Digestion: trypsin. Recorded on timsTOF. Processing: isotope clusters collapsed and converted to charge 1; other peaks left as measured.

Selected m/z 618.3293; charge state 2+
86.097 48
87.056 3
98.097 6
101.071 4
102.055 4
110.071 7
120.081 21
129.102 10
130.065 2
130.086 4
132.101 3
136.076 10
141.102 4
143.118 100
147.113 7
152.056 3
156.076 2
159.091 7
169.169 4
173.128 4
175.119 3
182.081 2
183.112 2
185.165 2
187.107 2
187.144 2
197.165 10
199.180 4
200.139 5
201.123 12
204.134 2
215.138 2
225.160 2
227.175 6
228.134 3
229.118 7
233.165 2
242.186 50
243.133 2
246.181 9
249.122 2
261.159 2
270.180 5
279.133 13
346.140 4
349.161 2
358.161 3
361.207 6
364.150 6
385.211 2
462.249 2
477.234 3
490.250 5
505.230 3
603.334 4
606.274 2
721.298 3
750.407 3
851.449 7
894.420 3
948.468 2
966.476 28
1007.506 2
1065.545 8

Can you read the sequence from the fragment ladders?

Precursor: m/z 618.3293; charge: 2+; neutral mass: 1234.644 Da.

y ions in order from the C-terminus, measured from water plus a proton (19.018):
y1 147.113: +128.095 = K
y2 246.181: +99.068 = V
y3 361.207: +115.026 = D
y4 490.250: +129.043 = E
y5 603.334: +113.084 = L/I
y6 750.407: +147.073 = F
y7 851.449: +101.042 = T
y8 966.476: +115.027 = D
y9 1065.545: +99.069 = V
MH+ minus the last y ion: 170.11 = L/I with the terminal +57.02

b series, N-terminal end first, starting from the mass of a proton (1.007):
b2 270.180: +269.173 = a gap that could be L/I + R
b3 385.211: +115.031 = D

The matching peptide is [+57.0215]-LVDTFLEDVK; 1234.645 Da is its calculated mass. The masses do not tell L from I, so that choice is not read from the ladders.

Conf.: highly likely, 90%
Fragment assignments: {"immonium L/I": 86.10, "immonium E": 102.06, "immonium F": 120.08, "y1-H2O": 129.10, "y1-NH3": 130.09, "a1": 143.12, "y1": 147.11, "LE-CO internal": 215.14, "FL-CO internal": 233.17, "a2": 242.19, "LE internal": 243.13, "y2": 246.18, "TF internal": 249.12, "FL internal": 261.16, "b2": 270.18, "DTF-H2O internal": 346.14, "LED internal": 358.16, "y3": 361.21, "DTF internal": 364.15, "b3": 385.21, "DTFL internal": 477.23, "y4": 490.25, "FLED internal": 505.23, "y5": 603.33, "y6": 750.41, "y7": 851.45, "y8-H2O": 948.47, "y8": 966.48, "y9": 1065.55}